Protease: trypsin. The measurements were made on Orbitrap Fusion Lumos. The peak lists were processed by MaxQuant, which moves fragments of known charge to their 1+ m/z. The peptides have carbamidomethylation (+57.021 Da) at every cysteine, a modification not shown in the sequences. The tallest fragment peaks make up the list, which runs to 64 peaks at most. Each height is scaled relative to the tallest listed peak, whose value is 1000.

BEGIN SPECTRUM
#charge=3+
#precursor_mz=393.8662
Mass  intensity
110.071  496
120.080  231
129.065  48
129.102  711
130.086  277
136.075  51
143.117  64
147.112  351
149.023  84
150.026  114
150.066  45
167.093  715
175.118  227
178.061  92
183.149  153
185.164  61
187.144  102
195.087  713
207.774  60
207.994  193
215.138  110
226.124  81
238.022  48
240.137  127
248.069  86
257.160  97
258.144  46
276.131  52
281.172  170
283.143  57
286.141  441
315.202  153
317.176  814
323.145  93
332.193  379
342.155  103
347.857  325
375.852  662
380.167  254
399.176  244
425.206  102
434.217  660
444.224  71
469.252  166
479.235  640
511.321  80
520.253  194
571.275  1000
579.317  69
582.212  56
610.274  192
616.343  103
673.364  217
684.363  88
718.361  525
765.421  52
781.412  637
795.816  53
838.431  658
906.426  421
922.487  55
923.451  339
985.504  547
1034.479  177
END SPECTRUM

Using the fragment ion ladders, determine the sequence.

The uncharged mass of the precursor at m/z 393.8662 (3+) is 1178.577 Da.

With water plus a proton (19.018) as the starting point, the y ladder from the C-terminus reads:
y1 175.118: +156.100 = R
y3 434.217: +259.099 = a gap, perhaps C(+57.02) + V, or M + Q
y4 571.275: +137.058 = H
y5 684.363: +113.088 = L/I
y6 781.412: +97.049 = P
y7 838.431: +57.019 = G
y8 985.504: +147.073 = F
From the last y ion to the intact peptide (MH+): 194.08 = a gap, perhaps G + H

We read the b series from the N-terminus, starting from a proton (1.007):
b2 195.087: +194.080 = a gap, perhaps G + H
b3 342.155: +147.068 = F
b4 399.176: +57.021 = G

That gives [194.080 Da]FGPLH[259.099 Da]R; these steps do not settle the rest. Each L may be isoleucine.

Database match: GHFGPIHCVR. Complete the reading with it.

194.080 = GH (calculated 194.080)
259.099 = C[Carbamidomethyl]V (calculated 259.099)
Calculated mass 1178.577 Da; observed 1178.577 Da.

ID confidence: very high
Fragment matches: 110.071 (imm H) | 120.080 (imm F) | 167.093 (a2) | 175.118 (y1) | 195.087 (b2) | 257.160 (y2-NH3) | 286.141 (y4 2+) | 342.155 (b3) | 399.176 (b4) | 434.217 (y3) | 571.275 (y4) | 684.363 (y5) | 781.412 (y6) | 838.431 (y7) | 985.504 (y8)